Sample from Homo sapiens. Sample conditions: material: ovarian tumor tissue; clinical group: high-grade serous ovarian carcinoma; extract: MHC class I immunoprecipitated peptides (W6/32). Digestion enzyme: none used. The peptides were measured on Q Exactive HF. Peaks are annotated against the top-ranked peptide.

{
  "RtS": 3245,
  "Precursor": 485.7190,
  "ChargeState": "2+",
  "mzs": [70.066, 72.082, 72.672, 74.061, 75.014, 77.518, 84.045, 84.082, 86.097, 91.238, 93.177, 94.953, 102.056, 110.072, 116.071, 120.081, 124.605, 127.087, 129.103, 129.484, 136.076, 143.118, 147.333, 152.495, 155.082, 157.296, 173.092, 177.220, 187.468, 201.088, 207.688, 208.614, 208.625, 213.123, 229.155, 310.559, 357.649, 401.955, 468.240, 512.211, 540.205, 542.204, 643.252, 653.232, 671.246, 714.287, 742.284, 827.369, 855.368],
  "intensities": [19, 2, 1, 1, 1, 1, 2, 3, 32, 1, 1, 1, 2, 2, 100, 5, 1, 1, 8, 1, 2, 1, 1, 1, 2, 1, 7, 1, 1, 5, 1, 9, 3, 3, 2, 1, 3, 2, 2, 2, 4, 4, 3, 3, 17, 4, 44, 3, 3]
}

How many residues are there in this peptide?
9 residues long.

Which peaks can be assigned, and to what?
y1 = 116.071 | b7 = 742.284 | immonium L/I = 86.097 | immonium P = 70.066 | b6 = 671.246 | a2 = 173.092 | b2 = 201.088 | a7 = 714.287 | b5 = 540.205 | b8 = 855.368 | a8 = 827.369 | b6-H2O = 653.232 | a6 = 643.252 | immonium H = 110.072 | immonium E = 102.056 | a5 = 512.211 | y2 = 229.155 | immonium E-H2O = 84.045

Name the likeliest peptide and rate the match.
AESDHMAIP
Posterior probability: 99%

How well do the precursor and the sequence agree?
Calculated m/z: 485.7186; error: +0.9 ppm.